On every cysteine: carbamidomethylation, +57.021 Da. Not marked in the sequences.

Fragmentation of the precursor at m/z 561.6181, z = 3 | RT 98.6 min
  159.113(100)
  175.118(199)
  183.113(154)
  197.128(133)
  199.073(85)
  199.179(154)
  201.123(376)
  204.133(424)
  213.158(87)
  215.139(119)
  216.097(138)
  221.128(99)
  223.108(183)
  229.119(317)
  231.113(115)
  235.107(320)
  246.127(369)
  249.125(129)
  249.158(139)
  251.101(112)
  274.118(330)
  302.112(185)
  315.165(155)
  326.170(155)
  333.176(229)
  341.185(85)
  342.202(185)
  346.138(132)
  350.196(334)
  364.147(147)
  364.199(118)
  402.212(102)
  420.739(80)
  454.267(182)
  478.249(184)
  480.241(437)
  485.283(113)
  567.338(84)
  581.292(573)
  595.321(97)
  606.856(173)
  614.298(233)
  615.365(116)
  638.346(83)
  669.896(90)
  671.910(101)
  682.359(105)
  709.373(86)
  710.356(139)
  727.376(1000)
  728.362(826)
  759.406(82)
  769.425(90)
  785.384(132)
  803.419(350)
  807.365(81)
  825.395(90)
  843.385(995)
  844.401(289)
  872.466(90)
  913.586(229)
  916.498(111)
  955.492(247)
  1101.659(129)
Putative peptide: CLKPDLLDFTFEGK
Certainty: very strong, 99%
Share of listed intensity explained: 62% | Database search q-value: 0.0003 | Protein match: Aminopeptidase (Npepps, A0A8C2LKI6) | Protein positions: 67-80 | Organism: Cricetulus griseus
Ion assignments: [(201.123, "int DL-CO"), (204.133, "y2"), (221.128, "int FT-CO"), (229.119, "int DL"), (231.113, "int FT-H2O"), (246.127, "a2"), (249.125, "int FT"), (274.118, "b2"), (315.165, "y3-H2O"), (326.170, "int PDL"), (333.176, "y3"), (342.202, "int DLL"), (346.138, "int DFT-H2O"), (364.147, "int DFT"), (364.199, "b6^2+"), (402.212, "b3"), (420.739, "b7^2+"), (454.267, "int LKPD"), (478.249, "b8^2+"), (480.241, "y4"), (581.292, "y5"), (614.298, "b5"), (709.373, "b6-H2O"), (710.356, "b6-NH3"), (727.376, "b6"), (728.362, "y6"), (843.385, "y7"), (955.492, "b8")]

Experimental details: Organism of origin: Cricetulus griseus. The peptides result from digestion with trypsin. Mass spectrometer: Orbitrap Eclipse. Fragmentation method: HCD.